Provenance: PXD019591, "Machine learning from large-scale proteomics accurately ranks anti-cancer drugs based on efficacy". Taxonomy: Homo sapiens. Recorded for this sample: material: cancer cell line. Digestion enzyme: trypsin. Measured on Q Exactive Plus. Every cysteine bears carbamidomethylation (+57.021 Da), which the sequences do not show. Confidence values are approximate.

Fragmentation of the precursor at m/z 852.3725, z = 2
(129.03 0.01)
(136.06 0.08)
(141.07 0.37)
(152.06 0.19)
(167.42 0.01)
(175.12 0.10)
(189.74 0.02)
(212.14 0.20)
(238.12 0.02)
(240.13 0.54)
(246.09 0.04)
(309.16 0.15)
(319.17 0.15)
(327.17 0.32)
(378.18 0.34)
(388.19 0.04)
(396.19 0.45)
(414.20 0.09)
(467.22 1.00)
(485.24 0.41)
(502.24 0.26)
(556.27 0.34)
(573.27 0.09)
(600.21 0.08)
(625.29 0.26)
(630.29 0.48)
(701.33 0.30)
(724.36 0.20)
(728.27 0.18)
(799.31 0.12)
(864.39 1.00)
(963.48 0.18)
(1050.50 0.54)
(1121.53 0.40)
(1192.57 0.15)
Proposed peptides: no confident match
Measured neutral mass: 1702.730 Da